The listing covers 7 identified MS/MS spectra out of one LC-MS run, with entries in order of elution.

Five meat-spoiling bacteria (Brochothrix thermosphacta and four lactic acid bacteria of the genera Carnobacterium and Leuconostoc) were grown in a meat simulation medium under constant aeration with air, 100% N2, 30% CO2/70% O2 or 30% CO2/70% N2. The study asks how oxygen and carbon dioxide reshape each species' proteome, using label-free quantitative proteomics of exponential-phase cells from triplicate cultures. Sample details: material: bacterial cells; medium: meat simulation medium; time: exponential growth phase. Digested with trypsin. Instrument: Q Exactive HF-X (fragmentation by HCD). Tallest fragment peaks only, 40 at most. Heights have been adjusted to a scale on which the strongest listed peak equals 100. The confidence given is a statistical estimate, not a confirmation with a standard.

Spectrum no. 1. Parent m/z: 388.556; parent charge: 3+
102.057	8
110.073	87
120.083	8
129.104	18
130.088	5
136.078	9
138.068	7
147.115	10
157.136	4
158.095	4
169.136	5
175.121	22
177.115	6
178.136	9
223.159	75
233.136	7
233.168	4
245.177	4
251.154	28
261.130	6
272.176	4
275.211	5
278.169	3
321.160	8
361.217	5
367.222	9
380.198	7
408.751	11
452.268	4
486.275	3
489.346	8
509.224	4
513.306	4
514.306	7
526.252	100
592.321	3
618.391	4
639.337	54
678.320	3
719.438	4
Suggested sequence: M[+15.9949]LSPTETLKK
ID confidence: very likely
Ion assignments: {"Imm-E": 102.057, "y1-H2O": 129.104, "y1-NH3": 130.088, "y1": 147.115, "a2": 233.136, "y4(2+)": 245.177, "b2": 261.130, "y2": 275.211, "prec-CH4SO(3+)": 367.222, "y7(2+)": 408.751, "y8(2+)": 452.268, "y4": 489.346, "y5": 618.391, "y6": 719.438}

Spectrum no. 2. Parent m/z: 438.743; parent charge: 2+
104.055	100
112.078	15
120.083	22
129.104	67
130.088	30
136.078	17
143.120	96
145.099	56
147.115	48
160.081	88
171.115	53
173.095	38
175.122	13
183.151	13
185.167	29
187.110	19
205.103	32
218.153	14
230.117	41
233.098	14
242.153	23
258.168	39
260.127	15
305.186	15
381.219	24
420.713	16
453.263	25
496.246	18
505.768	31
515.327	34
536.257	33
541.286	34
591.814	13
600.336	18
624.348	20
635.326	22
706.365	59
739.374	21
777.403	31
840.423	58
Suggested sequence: VAAVEMTR
ID confidence: very likely
Ion assignments: {"Imm-M": 104.055, "a2": 143.120, "b2": 171.115, "y1": 175.122, "b3": 242.153, "y4": 536.257, "y5": 635.326, "y6": 706.365, "y7": 777.403}
Another precursor seems to contribute: MTAGITDKDYAK (3+, m/z 438.56): y1 147.115, y2 218.153, b2 233.098, y3 381.219, y4 496.246, y5 624.348, y6 739.374, y7 840.423

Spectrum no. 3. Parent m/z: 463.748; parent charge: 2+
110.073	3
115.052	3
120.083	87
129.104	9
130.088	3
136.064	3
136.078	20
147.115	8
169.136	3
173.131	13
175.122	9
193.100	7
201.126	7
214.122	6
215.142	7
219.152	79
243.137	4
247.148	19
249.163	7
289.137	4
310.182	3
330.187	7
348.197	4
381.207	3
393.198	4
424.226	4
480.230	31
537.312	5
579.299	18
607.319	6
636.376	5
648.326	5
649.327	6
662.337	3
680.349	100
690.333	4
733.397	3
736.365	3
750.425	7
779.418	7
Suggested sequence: FVTVSSMR
ID confidence: near certain
Ion assignments: {"Imm-F": 120.083, "internal VT-CO": 173.131, "y1": 175.122, "internal VT": 201.126, "a2": 219.152, "b2": 247.148, "y2-NH3": 289.137, "b3-H2O": 330.187, "b3": 348.197, "y7-H2O(2+)": 381.207, "y3": 393.198, "y4": 480.230, "y5": 579.299, "y6-H2O": 662.337, "y6": 680.349, "y7": 779.418}

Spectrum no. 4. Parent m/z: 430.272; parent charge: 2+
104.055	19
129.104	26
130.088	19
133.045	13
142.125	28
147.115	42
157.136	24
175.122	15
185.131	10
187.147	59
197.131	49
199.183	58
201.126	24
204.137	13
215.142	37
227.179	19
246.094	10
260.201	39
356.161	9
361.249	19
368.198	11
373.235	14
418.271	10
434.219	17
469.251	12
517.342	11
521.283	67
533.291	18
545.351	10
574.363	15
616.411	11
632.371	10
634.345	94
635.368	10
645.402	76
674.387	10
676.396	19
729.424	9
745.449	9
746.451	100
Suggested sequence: ITANSILK
ID confidence: near certain
From protein: Class I SAM-dependent methyltransferase (CNY62_07780, A0A1D2KBM4)
Ion assignments: {"y1-H2O": 129.104, "y1-NH3": 130.088, "y1": 147.115, "a2": 187.147, "b2-H2O": 197.131, "internal IL-CO": 199.183, "internal SI": 201.126, "b2": 215.142, "internal IL": 227.179, "y2": 260.201, "b5-H2O": 469.251, "y5": 574.363, "y6": 645.402, "y7-NH3": 729.424, "y7": 746.451}

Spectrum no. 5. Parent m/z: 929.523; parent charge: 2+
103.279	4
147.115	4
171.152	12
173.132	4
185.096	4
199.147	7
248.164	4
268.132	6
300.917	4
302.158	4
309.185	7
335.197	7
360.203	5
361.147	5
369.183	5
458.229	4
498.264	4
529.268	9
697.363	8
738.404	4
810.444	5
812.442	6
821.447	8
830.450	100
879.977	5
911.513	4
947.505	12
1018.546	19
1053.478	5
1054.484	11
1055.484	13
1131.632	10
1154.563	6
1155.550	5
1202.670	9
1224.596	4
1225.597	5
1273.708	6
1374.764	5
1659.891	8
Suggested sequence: VVPSTTAAIAHIAQYSTK
ID confidence: near certain
From protein: Gamma-glutamyl phosphate reductase (proA, A0A2X0QBY5)
Ion assignments: {"y1": 147.115, "a2": 171.152, "internal PS": 185.096, "b2": 199.147, "y2": 248.164, "y3": 335.197, "internal PSTTA": 458.229, "y4": 498.264, "internal PSTTAA": 529.268, "y6": 697.363, "y14(2+)": 738.404, "y7": 810.444, "y16-H2O(2+)": 821.447, "y16(2+)": 830.450, "y17(2+)": 879.977, "y8": 947.505, "y9": 1018.546, "y10": 1131.632, "y11": 1202.670, "y12": 1273.708, "y13": 1374.764, "y16": 1659.891}

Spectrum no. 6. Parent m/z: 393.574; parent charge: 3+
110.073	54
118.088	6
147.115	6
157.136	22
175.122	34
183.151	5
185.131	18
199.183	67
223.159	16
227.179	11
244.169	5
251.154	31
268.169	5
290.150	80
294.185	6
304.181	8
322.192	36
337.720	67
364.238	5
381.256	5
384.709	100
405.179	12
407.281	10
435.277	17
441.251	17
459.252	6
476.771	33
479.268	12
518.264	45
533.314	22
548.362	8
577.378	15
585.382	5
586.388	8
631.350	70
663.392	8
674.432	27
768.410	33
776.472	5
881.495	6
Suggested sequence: IIALHLLDDR
ID confidence: near certain
From protein: Peptide deformylase (defB, A0A1D2K9P2)
Ion assignments: {"Imm-H": 110.073, "internal IA-CO": 157.136, "y1": 175.122, "internal IA": 185.131, "a2": 199.183, "internal LH-CO": 223.159, "b2": 227.179, "internal LH": 251.154, "y2": 290.150, "internal ALH": 322.192, "internal LHL": 364.238, "y6(2+)": 384.709, "y3": 405.179, "internal IALH": 435.277, "y7(2+)": 441.251, "y8(2+)": 476.771, "internal HLLD": 479.268, "y4": 518.264, "y9(2+)": 533.314, "b5": 548.362, "y5": 631.350, "y6": 768.410, "y7": 881.495}

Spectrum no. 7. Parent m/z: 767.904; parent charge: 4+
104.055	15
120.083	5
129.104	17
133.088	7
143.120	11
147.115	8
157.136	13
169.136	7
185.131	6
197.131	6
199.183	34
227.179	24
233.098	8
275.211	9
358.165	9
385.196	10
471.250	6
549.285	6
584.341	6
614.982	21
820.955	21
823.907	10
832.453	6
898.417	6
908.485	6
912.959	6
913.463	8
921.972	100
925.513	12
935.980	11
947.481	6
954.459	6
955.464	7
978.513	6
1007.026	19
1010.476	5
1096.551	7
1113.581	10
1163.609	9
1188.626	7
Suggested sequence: LIIDELNNMGIPVTNHMSMLDDEVVKK
ID confidence: very likely
From protein: Translation initiation factor IF-2 (infB, A0A1D2K5S3)
Ion assignments: {"Imm-M": 104.055, "y1-H2O": 129.104, "y1": 147.115, "internal PV-CO": 169.136, "internal PV": 197.131, "a2": 199.183, "b2": 227.179, "y2": 275.211, "internal IDE": 358.165, "internal IIDE": 471.250, "internal PVTNH": 549.285, "b5": 584.341, "y16(3+)": 614.982, "y14(2+)": 823.907, "y7": 832.453, "b8-NH3": 908.485, "y16-H2O(2+)": 912.959, "y16-NH3(2+)": 913.463, "y16(2+)": 921.972, "b8": 925.513, "y17(2+)": 978.513, "y18(2+)": 1007.026, "b10-NH3": 1096.551, "b10": 1113.581, "y10": 1163.609}